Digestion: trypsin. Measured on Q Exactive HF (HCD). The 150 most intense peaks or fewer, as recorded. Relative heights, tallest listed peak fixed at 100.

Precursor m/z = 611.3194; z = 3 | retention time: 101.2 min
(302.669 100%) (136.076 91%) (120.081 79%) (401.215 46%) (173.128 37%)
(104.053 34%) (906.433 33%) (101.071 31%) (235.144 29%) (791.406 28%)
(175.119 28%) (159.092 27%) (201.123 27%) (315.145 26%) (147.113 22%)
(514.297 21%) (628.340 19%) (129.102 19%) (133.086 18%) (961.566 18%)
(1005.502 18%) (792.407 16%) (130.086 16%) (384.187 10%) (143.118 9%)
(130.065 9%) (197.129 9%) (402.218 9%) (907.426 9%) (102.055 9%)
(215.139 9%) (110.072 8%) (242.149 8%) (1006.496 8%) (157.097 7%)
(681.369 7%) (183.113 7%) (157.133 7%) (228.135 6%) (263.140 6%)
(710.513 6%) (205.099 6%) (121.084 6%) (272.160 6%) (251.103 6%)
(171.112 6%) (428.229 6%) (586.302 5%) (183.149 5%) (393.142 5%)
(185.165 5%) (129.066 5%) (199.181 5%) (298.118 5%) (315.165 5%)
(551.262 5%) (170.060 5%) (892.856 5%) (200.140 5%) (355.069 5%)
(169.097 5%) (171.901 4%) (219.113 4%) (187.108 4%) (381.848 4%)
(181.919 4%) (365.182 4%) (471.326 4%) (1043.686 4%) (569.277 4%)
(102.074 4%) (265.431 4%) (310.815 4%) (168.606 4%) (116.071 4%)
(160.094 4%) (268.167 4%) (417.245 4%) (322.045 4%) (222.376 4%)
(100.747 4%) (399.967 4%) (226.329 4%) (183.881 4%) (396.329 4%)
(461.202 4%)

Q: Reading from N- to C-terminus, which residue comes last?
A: Arginine, symbol R.

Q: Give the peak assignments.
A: 101.07: immonium Q, 102.06: immonium E, 102.07: immonium Q isotope, 136.08: immonium Y, 159.09: immonium W, 160.09: immonium W isotope, 175.12: y1, 272.16: int LGT, 298.12: b2-NH3, 315.15: b2, 384.19: y3-NH3, 393.14: int DYN, 401.22: y3, 402.22: y3 isotope, 428.23: b3, 514.30: y4, 569.28: b5-NH3, 586.30: b5, 628.34: y5, 681.37: b6-H2O, 791.41: y6, 792.41: y6 isotope, 906.43: y7, 1005.50: y8

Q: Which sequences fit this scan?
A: WQLGTIQVDYNLPER [99%]

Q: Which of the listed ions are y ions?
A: y1, y3, y4, y5, y6, y7 and y8.

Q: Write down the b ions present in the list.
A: b2, b3 and b5.

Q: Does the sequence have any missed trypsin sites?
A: Missed cleavages: none.

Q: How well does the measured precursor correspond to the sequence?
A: Calculation gives m/z 611.3161, hence an error of +5.4 ppm.